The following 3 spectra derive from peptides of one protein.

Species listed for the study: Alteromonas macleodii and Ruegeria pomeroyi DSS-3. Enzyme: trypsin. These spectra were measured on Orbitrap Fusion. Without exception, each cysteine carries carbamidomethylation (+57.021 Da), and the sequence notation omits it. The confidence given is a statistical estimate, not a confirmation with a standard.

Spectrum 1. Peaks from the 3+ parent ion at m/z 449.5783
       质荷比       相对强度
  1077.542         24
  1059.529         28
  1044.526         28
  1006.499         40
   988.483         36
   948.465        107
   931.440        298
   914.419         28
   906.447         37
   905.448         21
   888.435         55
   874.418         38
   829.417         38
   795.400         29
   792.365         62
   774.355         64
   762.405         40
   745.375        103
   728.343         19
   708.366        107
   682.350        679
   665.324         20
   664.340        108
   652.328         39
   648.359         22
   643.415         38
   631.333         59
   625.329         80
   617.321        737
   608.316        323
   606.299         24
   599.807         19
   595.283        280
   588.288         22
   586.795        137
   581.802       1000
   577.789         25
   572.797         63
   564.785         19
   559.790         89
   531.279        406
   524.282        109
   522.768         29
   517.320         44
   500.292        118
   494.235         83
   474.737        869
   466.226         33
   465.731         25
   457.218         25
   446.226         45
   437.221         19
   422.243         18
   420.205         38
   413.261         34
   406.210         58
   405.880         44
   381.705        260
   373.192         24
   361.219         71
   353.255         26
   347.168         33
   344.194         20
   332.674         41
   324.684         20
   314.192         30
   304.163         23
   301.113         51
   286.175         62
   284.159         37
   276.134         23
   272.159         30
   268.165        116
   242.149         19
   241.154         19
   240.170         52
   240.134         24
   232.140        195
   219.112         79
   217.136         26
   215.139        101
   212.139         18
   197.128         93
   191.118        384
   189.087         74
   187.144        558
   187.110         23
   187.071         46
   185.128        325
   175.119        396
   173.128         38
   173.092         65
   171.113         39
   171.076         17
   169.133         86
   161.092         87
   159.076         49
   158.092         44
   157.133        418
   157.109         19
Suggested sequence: IATIGENMSVRR
Probability correct: 0.99
Ion assignments:
581.802 y10++
474.737 y8++
617.321 y11++
187.144 TI-CO internal
157.133 a2
531.279 y9++
175.119 y1
185.128 b2
608.316 y11-H2O++
931.440 y8-NH3
381.705 y6++
500.292 y4-NH3
268.165 b3-H2O
948.465 y8
745.375 y6-NH3
215.139 TI internal
197.128 TI-H2O internal
173.092 AT internal
572.797 y10-H2O++
286.175 b3
631.333 y5-NH3
301.113 GEN internal
159.076 GE-CO internal
187.071 GE internal
446.226 y7++
158.092 y1-NH3
517.320 y4
762.405 y6
171.113 IG internal
874.418 y7-NH3
413.261 y3-NH3
466.226 y8-NH3++
272.159 TIG internal
314.192 y2-NH3
522.768 y9-NH3++
1044.526 y9-NH3
465.731 y8-H2O++
373.192 y6-NH3++
648.359 y5
324.684 y5++
437.221 y7-H2O++
157.109 y1-H2O

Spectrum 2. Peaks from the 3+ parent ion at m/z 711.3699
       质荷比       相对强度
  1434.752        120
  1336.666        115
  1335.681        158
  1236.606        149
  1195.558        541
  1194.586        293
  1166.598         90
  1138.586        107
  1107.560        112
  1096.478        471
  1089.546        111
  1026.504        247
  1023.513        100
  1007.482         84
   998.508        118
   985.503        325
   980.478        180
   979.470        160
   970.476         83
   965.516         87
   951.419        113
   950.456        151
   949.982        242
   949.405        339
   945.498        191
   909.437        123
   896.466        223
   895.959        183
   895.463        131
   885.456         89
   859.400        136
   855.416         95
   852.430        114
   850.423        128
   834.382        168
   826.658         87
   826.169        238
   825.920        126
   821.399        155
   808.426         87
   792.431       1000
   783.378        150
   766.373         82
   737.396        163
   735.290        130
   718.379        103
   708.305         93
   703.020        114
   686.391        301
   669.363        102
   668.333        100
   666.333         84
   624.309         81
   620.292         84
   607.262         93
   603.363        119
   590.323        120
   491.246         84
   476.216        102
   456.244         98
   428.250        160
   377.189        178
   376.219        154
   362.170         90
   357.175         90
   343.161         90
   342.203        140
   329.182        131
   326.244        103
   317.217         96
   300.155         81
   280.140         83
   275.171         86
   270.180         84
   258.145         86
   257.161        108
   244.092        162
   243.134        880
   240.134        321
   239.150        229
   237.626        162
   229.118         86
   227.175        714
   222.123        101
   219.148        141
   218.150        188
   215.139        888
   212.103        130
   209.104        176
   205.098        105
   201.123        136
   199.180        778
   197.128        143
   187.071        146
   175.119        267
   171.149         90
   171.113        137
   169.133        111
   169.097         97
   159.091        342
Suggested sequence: LEVGEGIVVEKEDFAAEVAK
Probability correct: 0.90
Ion assignments:
215.139 a2
243.134 b2
896.466 y17++ isotope
945.498 y18++
218.150 y2
895.959 y17++
980.478 y9 isotope
244.092 GEG internal
979.470 y9
428.250 y4-H2O
1335.681 y12
1236.606 y11
342.203 b3
201.123 y2-NH3
850.423 y8
1434.752 y13
1107.560 y10
1089.546 y10-H2O
718.379 y7-NH3
668.333 y12++
317.217 y3
357.175 GEGI internal
343.161 VGEG internal
808.426 b15++
270.180 GIV internal
300.155 EGI internal

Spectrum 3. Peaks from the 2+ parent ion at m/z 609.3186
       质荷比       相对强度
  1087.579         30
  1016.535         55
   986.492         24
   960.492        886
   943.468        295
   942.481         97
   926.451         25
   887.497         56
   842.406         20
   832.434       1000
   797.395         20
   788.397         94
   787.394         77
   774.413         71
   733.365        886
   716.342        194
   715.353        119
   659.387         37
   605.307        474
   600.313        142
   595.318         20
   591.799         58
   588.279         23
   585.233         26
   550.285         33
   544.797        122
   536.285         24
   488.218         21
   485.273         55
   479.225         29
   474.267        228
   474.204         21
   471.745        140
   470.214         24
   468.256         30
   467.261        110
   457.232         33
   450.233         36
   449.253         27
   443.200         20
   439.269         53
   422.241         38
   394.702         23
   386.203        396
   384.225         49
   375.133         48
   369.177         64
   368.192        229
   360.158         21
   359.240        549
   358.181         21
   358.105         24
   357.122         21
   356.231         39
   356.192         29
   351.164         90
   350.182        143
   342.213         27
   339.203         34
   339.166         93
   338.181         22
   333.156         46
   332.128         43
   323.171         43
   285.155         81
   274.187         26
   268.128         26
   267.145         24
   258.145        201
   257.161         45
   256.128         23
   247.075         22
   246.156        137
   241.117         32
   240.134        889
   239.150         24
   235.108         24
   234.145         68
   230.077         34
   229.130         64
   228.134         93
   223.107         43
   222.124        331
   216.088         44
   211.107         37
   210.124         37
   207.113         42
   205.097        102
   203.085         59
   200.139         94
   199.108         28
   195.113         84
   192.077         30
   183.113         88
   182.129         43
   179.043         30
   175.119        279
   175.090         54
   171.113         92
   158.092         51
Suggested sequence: EKQVQMDIAR
Probability correct: 0.99
Ion assignments:
832.434 y7
240.134 b2-H2O
733.365 y6
960.492 y8
359.240 y3
605.307 y5
386.203 b3
943.468 y8-NH3
175.119 y1
368.192 b3-H2O
474.267 y4
258.145 b2
716.342 y6-NH3
600.313 parent-H2O++
471.745 y8-H2O++
246.156 y2
544.797 y9++
715.353 y6-H2O
467.261 b4-H2O
942.481 y8-H2O
200.139 QV-CO internal
228.134 QV internal
369.177 b3-NH3
229.130 y2-NH3
485.273 b4
158.092 y1-NH3
375.133 QMD internal
257.161 KQ internal
356.231 KQV internal
241.117 b2-NH3
356.192 QVQ internal
342.213 y3-NH3
536.285 y9-NH3++
588.279 y5-NH3
247.075 MD internal
474.204 VQMD internal
358.181 y6-H2O++
488.218 QMDI internal
360.158 MDI internal
595.318 b5-H2O
Probable second peptide in the scan: MAELDEQVRK (2+, m/z 609.81): b2 203.085, b3 332.128, y5 659.387, y6 774.413, y7 887.497, y8 1016.535, y9 1087.579

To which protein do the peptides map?
Elongation factor Ts (tsf, Q5LRZ5, Ruegeria pomeroyi).

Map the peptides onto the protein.
IATIGENMSVRR (126-137), EKQVQMDIAR (203-212), LEVGEGIVVEKEDFAAEVAK (268-287).

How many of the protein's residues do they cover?
The sequence coverage is 42 of 291 residues, equal to 14%.